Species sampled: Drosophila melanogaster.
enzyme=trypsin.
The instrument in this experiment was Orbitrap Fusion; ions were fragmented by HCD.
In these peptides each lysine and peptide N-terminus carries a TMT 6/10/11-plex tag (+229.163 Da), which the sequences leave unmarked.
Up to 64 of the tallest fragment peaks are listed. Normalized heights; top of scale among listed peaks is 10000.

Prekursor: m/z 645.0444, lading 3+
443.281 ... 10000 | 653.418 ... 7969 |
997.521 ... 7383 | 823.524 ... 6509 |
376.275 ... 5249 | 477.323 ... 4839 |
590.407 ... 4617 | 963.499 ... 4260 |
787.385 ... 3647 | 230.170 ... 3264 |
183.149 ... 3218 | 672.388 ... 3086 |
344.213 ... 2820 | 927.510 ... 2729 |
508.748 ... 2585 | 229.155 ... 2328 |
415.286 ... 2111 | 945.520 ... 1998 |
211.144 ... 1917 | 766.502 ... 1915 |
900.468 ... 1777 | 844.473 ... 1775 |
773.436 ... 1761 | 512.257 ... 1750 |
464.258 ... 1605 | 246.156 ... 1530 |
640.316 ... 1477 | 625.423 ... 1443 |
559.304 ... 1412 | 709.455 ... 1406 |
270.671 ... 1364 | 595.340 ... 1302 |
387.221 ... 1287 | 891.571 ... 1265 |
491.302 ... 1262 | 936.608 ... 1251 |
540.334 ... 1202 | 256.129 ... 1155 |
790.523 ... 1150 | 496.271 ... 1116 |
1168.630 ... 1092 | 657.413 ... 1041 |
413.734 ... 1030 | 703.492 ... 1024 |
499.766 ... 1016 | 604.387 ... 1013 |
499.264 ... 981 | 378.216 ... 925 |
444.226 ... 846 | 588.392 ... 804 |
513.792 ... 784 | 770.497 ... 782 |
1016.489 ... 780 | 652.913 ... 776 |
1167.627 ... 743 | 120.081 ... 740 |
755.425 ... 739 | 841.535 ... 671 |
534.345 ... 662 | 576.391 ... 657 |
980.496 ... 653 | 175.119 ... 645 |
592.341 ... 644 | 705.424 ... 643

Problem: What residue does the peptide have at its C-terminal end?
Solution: R = arginine.

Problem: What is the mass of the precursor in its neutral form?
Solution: Multiplying (m/z − 1.00728) by 3 gives a neutral mass of 1932.111 Da.

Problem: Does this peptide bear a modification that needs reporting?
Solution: No reportable modification.

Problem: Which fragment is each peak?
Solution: [(120.08, "imm F"), (175.12, "y1"), (183.15, "int. PI-CO"), (211.14, "int. PI"), (230.17, "cleaved tag"), (246.16, "y2"), (344.21, "b1"), (415.29, "a2"), (443.28, "b2"), (499.26, "y8^2+"), (499.77, "y8^2+ isotope"), (512.26, "y4"), (540.33, "b3"), (625.42, "a4"), (640.32, "y5"), (653.42, "b4"), (766.50, "b5"), (787.39, "y6"), (823.52, "b6"), (900.47, "y7"), (936.61, "b7"), (980.50, "y8-NH3"), (997.52, "y8"), (1167.63, "y10")]

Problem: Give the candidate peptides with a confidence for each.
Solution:
1. NVPILGLPLFQHEAR (firm)

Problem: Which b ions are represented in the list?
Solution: b1, b2, b3, b4, b5, b6 and b7.